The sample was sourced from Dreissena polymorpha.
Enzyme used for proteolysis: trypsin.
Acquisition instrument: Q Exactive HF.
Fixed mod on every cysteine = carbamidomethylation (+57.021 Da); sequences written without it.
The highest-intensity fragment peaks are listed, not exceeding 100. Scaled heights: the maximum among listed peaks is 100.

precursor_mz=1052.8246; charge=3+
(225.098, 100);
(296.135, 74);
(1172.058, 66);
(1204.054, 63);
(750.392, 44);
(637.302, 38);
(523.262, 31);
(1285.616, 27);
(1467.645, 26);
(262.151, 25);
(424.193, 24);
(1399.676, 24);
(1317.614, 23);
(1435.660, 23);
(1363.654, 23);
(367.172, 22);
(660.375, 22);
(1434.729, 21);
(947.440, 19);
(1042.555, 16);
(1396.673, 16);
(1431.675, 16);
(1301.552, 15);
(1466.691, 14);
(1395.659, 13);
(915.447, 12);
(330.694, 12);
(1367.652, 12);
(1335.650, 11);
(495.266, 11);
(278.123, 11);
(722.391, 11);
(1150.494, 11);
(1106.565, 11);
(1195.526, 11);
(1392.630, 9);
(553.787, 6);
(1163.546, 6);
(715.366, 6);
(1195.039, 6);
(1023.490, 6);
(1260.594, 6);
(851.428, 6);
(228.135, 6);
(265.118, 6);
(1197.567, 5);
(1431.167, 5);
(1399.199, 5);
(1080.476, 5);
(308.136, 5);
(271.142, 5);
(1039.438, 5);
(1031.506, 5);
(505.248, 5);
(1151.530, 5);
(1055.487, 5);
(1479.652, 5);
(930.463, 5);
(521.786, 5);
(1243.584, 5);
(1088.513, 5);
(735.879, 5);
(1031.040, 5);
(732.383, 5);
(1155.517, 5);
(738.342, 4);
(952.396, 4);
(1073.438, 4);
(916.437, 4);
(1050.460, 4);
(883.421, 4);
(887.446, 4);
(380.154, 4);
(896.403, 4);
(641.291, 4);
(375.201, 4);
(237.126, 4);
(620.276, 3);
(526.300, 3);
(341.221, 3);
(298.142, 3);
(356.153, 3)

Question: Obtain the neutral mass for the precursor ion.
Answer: A neutral mass of 3155.452 Da follows from (m/z − 1.00728) × 3.

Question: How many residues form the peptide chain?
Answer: Number of residues: 29.

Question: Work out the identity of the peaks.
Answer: 225.10 -> b2 | 228.14 -> int(NI) | 262.15 -> y2 | 271.14 -> int(GVN) | 278.12 -> b3-H2O | 296.14 -> b3 | 298.14 -> int(PAE) | 330.69 -> y5^2 | 367.17 -> b4 | 424.19 -> b5 | 495.27 -> a6 | 505.25 -> b6-H2O | 521.79 -> y9-CH4SO^2 | 523.26 -> b6 | 553.79 -> y9^2 | 620.28 -> b7-NH3 | 637.30 -> b7 | 660.38 -> y5 | 722.39 -> a8 | 732.38 -> b8-H2O | 738.34 -> b15-H2O^2 | 750.39 -> b8 | 915.45 -> y16-CH4SO^2 | 947.44 -> y16^2 | 1023.49 -> y18-CH4SO^2 | 1055.49 -> y18^2 | 1106.57 -> y9 | 1155.52 -> y20^2 | 1172.06 -> y21-CH4SO^2 | 1195.04 -> y21-H2O^2 | 1195.53 -> y21-NH3^2 | 1204.05 -> y21^2 | 1260.59 -> y22^2 | 1285.62 -> y23-CH4SO^2 | 1317.61 -> y23^2 | 1363.65 -> y25-CH4SO^2 | 1392.63 -> b14 | 1395.66 -> y25^2 | 1431.17 -> y26^2 | 1431.68 -> y26^2 13C | 1466.69 -> y27^2

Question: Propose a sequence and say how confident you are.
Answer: SHAAGVNIPAETDETEAEIDAM(+15.99)IDRLESR
Posterior probability: 90%